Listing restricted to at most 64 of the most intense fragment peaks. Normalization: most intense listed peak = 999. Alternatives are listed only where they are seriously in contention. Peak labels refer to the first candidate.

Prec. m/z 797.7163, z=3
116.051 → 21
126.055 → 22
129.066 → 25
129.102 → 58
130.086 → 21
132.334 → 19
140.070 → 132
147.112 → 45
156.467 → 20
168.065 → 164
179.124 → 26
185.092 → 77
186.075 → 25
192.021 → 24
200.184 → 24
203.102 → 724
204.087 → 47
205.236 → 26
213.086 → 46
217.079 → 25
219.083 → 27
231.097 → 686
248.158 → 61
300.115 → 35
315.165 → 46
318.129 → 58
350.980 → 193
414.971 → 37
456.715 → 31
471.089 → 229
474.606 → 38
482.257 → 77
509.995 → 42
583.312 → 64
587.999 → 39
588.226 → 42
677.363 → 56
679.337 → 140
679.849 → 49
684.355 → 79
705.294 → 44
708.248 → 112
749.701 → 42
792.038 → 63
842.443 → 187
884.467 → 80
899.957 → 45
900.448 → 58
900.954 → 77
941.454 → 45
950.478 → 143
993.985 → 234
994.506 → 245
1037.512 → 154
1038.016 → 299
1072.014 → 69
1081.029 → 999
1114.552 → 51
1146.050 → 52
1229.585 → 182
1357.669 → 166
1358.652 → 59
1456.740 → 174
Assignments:
  129.066 GA internal
  129.102 y1-H2O
  130.086 y1-NH3
  147.112 y1
  203.102 a2
  213.086 b2-H2O
  231.097 b2
  248.158 y2
  300.115 b3-H2O
  318.129 b3
  482.257 y4
  583.312 y5
  679.337 y12^2
  684.355 y6
  792.038 precursor-NH3^3
  842.443 y16^2
  884.467 y8
  899.957 y17^2
  950.478 y18^2
  993.985 y19^2
  1037.512 y20^2
  1038.016 y20^2 iso1
  1072.014 y21-H2O^2
  1081.029 y21^2
  1114.552 y10
  1229.585 y11
  1357.669 y12
  1456.740 y13
Best candidate: TESSSTN[Deamidated]GAVVKDETSLTTFSTK (prob. 99%)
Molecular formula: C99H163N25O43 | Calculated mass: 2390.1337 Da | Stretches of unproven order: T1-E2, G8-V10, E14-T15, S16-L17, F20-S21

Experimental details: Sample: Homo sapiens. Digest: trypsin. How were the ions fragmented? By HCD.